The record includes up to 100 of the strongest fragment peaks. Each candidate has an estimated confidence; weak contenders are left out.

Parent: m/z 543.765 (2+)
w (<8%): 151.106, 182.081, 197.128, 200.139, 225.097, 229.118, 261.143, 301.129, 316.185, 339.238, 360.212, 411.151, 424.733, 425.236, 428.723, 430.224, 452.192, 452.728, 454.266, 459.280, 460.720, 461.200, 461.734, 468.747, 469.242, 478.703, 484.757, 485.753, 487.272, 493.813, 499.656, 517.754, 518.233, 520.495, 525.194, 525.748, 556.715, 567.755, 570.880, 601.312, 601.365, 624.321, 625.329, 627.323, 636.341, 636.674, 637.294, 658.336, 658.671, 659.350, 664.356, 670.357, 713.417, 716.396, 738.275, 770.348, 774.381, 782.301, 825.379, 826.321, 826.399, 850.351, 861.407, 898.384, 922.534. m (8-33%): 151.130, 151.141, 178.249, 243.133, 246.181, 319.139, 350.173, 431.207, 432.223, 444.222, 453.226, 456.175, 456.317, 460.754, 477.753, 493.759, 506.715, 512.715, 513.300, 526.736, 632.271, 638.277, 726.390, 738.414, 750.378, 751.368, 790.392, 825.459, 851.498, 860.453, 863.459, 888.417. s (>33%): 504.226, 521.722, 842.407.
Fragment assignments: y1 182.081, y2 319.139, y3 432.223, y5 659.350, y6 774.381, y7 861.407, y7^2 431.207, b8^2 453.226, y2-18 301.129, b4-17 411.151, b5-17 525.194, b6-18 637.294, b6-17 638.277, b7-18 750.378, b8-17 888.417, b8-18^2 444.222
Sequence: QPSDNLLHY
Posterior probability: 0.99
Runners-up: none in contention
Mods: none; Molecular formula: C48H71N13O16; Protein match: Intermembrane lipid transfer protein VPS13B (VPS13B, Q7Z7G8)
Probably co-isolated: NLM[Oxidation]EQPIKV, charge 2, m/z 544.29; its peaks: y2 246.181, y4 456.317, b5 632.271, y6 713.417, b7 842.407, y7 860.453

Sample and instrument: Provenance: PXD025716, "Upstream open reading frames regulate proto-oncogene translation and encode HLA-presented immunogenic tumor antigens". The biological source of the sample is Homo sapiens. Sample conditions: material: CD34-enriched hematopoietic progenitor cells from mobilized blood; clinical group: benign (no hematological malignancy); extract: HLA class I peptides (W6/32 immunoaffinity); method: nano-LC-MS/MS, Orbitrap Fusion Lumos, CID, positive. Prep note: protease digestion skipped. Ion dissociation was performed by CID.